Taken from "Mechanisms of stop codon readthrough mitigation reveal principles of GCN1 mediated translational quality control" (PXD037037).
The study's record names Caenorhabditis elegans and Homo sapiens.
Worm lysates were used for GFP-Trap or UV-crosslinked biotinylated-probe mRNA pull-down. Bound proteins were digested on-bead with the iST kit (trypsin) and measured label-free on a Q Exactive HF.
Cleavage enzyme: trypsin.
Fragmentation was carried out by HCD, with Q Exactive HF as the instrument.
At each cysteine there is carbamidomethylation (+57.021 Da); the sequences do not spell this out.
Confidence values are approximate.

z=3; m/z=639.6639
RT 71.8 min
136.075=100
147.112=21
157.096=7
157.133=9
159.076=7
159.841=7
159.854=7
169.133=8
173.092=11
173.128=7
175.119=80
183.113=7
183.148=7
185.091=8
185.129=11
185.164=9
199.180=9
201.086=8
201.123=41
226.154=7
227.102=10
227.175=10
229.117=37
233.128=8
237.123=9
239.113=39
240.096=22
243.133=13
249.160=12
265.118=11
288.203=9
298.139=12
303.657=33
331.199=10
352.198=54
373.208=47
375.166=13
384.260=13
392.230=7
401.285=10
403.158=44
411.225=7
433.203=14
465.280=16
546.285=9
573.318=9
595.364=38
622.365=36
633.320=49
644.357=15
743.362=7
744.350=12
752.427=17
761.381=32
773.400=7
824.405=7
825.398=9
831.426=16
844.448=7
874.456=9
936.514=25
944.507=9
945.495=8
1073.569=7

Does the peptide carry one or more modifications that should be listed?
Yes, the peptide bears deamidation on N6.

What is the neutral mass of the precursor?
Multiplying (m/z − 1.00728) by 3 gives a neutral mass of 1915.970 Da.

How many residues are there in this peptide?
Length: 17 residues.

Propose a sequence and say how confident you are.
KPYVLN[+0.9840]DLEAEASLPEK [probable, 90%]

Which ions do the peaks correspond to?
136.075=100 [immonium Y]
147.112=21 [y1]
157.096=7 [unassigned]
157.133=9 [unassigned]
159.076=7 [unassigned]
159.841=7 [unassigned]
159.854=7 [unassigned]
169.133=8 [unassigned]
173.092=11 [unassigned]
173.128=7 [unassigned]
175.119=80 [unassigned]
183.113=7 [unassigned]
183.148=7 [unassigned]
185.091=8 [unassigned]
185.129=11 [unassigned]
185.164=9 [unassigned]
199.180=9 [unassigned]
201.086=8 [unassigned]
201.123=41 [unassigned]
226.154=7 [b2]
227.102=10 [unassigned]
227.175=10 [unassigned]
229.117=37 [unassigned]
233.128=8 [unassigned]
237.123=9 [unassigned]
239.113=39 [unassigned]
240.096=22 [unassigned]
243.133=13 [unassigned]
249.160=12 [unassigned]
265.118=11 [unassigned]
288.203=9 [unassigned]
298.139=12 [unassigned]
303.657=33 [unassigned]
331.199=10 [unassigned]
352.198=54 [unassigned]
373.208=47 [y3]
375.166=13 [unassigned]
384.260=13 [unassigned]
392.230=7 [unassigned]
401.285=10 [unassigned]
403.158=44 [unassigned]
411.225=7 [unassigned]
433.203=14 [unassigned]
465.280=16 [unassigned]
546.285=9 [unassigned]
573.318=9 [y5]
595.364=38 [unassigned]
622.365=36 [unassigned]
633.320=49 [unassigned]
644.357=15 [y6]
743.362=7 [unassigned]
744.350=12 [unassigned]
752.427=17 [unassigned]
761.381=32 [unassigned]
773.400=7 [y7]
824.405=7 [unassigned]
825.398=9 [unassigned]
831.426=16 [b7]
844.448=7 [y8]
874.456=9 [unassigned]
936.514=25 [unassigned]
944.507=9 [b8]
945.495=8 [unassigned]
1073.569=7 [b9]